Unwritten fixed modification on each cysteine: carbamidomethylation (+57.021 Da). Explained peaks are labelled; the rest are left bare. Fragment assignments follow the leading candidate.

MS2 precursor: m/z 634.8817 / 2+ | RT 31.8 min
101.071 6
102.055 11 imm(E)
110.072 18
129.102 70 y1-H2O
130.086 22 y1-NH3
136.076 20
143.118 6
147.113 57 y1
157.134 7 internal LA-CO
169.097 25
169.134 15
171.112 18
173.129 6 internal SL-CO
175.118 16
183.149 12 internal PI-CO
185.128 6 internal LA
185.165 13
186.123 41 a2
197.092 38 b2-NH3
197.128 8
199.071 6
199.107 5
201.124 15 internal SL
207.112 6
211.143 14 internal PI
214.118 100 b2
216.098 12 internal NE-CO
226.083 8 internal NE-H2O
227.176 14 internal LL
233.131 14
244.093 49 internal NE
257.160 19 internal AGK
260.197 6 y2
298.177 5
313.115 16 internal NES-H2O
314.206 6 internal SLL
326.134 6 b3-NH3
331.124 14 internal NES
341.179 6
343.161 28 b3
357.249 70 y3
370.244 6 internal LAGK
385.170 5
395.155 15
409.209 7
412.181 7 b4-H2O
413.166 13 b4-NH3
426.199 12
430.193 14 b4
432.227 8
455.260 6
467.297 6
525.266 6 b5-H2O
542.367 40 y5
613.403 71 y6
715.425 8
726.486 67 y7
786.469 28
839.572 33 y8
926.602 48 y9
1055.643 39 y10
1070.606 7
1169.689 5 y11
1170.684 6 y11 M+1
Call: VNESLLAGKPIK (almost certain)
Modifications: none | Precursor error: -0.9 ppm | Intensity explained: 78% | Bonds covered: 10 of 11 | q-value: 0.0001 | Species: Escherichia coli | Order taken from the database: G8-K9

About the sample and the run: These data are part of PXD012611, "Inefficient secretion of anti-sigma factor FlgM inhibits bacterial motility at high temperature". The origin of the sample is Escherichia coli. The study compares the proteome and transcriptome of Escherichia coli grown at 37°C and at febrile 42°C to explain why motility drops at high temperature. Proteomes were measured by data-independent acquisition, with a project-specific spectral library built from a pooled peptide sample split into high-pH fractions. Experimental condition: run type: fraction series; material: cells; pool: peptides of all growth temperatures (37°C and 42°C); extract: high pH reversed-phase peptide fraction. Digestion was done with trypsin. Source instrument: Q Exactive.